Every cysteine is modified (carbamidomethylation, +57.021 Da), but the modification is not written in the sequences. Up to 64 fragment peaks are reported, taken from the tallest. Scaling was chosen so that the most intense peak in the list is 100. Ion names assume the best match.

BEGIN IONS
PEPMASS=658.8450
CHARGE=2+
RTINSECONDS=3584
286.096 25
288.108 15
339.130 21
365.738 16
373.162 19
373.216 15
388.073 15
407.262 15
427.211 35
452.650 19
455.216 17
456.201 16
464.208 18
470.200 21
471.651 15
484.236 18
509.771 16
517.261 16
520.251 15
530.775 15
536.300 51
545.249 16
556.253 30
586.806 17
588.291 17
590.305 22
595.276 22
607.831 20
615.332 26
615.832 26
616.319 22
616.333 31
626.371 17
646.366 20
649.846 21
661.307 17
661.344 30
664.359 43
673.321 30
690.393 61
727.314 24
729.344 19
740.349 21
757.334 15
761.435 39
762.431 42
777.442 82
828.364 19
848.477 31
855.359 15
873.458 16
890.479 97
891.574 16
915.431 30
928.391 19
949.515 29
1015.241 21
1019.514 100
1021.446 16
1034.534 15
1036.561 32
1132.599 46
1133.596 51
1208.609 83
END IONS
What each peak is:
ion	m/z
b_4+	427.21
b_5+	556.25
y_11++	615.33
y_11++ iso1	615.83
y_11++ iso2	616.33
parent-H2O++	649.85
y_6+	690.39
y_7+	761.44
y_8-NH3+	873.46
y_8+	890.48
y_9+	1019.51
y_10+	1132.60
y_10+ iso1	1133.60
Rank 1: SPLEEATLSELK
Confidence: 99%
Molecular formula: C57H97N13O22; Theoretical neutral mass: 1315.6871 Da; Precursor error: -8.9 ppm; Explained intensity: 33%; Bonds covered: 6 of 11; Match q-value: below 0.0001; Termini: one end was not made by the enzyme; Residues whose order the peaks leave open: T7-K12

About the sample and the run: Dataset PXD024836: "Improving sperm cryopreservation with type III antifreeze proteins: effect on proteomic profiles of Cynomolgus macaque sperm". Conditions of this sample: organism: Macaca fascicularis; material: sperm. Digestion was done with trypsin. Note that the instrument was timsTOF Pro.